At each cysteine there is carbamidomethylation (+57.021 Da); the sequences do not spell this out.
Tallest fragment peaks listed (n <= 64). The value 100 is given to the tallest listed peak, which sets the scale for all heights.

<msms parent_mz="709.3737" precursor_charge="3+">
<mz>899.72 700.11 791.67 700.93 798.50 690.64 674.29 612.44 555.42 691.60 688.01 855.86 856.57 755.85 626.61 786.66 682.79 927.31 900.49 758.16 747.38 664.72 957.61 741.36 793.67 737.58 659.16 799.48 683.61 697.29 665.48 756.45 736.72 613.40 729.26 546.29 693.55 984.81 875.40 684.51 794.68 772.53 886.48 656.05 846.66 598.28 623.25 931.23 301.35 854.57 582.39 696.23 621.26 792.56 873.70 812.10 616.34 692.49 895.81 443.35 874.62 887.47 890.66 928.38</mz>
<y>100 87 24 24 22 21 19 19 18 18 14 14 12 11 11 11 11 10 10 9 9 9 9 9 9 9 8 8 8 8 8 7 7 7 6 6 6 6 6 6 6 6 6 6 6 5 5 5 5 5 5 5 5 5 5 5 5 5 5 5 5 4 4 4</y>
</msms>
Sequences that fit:
1) TGGISEAMKPNIEWGPALVR [firm]
Modifications: none
Elemental formula: C94H152N26O28S
Monoisotopic mass: 2125.0990 Da
Mass error: +0.1 ppm
Matched intensity: 44%
From protein: Transporter (CGI_10011255, K1RLB2)
Position in protein: 599-618
Protein's organism: Magallana gigas
Labelled peaks:
555.42 y_5
612.44 y_6
798.50 y_7
626.61 y_11(2+)
690.64 y_12(2+)
755.85 y_13(2+)
791.67 y_14(2+)
855.86 y_15(2+)
899.72 y_16(2+)
984.81 y_18(2+)
616.34 b_7
747.38 b_8
875.40 b_9
664.72 b_13(2+)
758.16 b_14(2+)
786.66 b_15(2+)
927.31 b_18(2+)
598.28 b_7-H2O
613.40 y_6 13C
799.48 y_7 13C

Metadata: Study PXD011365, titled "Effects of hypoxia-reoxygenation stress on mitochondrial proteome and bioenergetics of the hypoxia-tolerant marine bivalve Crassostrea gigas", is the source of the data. Source organism: Magallana gigas. Sample conditions: material: gill mitochondria; extract: phosphoprotein-enriched mitochondrial proteins. Digest: trypsin. Fragment masses are of low resolution, good to about 0.5 m/z.